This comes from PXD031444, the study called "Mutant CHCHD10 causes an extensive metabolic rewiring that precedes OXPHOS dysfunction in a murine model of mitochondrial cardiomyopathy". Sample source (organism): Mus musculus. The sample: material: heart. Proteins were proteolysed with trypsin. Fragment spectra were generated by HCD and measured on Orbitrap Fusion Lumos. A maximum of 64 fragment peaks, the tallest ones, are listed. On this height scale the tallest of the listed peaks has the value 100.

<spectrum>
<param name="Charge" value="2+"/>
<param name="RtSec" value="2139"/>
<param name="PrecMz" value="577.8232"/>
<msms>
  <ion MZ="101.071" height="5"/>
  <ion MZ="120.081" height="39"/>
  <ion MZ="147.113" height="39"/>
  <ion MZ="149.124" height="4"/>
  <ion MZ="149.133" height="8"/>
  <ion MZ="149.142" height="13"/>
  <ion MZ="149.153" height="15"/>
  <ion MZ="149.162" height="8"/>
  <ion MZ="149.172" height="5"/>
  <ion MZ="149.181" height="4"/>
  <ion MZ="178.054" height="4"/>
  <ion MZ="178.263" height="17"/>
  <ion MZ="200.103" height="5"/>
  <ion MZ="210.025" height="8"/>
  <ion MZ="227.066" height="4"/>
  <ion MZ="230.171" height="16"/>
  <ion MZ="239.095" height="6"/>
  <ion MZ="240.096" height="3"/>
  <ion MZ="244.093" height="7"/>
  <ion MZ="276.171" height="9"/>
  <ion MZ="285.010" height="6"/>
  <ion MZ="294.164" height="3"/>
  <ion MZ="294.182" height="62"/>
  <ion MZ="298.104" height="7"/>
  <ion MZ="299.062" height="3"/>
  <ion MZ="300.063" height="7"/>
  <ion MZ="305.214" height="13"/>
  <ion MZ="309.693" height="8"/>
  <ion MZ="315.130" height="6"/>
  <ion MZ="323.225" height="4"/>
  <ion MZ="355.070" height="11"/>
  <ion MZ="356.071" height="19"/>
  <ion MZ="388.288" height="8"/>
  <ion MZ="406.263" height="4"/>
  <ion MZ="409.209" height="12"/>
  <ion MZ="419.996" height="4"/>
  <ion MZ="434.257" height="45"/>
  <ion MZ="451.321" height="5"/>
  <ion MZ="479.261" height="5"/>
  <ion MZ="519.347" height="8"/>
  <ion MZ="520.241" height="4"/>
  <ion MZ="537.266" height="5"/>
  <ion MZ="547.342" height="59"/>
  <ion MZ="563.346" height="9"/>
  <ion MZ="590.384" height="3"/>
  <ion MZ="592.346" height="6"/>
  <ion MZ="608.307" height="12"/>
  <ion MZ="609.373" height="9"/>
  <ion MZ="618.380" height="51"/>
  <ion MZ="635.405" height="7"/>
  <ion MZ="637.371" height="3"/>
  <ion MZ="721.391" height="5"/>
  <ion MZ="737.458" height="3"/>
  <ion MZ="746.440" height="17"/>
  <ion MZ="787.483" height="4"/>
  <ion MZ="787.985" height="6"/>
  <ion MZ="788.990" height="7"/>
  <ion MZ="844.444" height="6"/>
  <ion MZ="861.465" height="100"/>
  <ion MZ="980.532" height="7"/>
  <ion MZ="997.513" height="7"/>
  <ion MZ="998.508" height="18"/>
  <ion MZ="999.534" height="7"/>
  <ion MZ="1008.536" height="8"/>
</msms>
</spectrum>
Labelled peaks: [(861.465, "b6-H2O"), (547.342, "b2"), (618.380, "b3"), (434.257, "b1"), (305.214, "intact tag"), (608.307, "y6"), (276.171, "y2"), (519.347, "a2"), (980.532, "b7"), (537.266, "y5"), (721.391, "y7"), (520.241, "y5-NH3"), (406.263, "a1"), (590.384, "a3")]
Assignment: (tmtpro)-ELASSSTR - 98%
Molecular formula: C41[13C]7H84N12[15N]2O18
Explained intensity: 39%
Bond coverage: 5 of 7
Protein match: Collagen alpha-1(XVII) chain (Col17a1, Q07563)
Residues: 126-133
Observed mass: 1153.632 Da
Order not fixed by the main ion series: none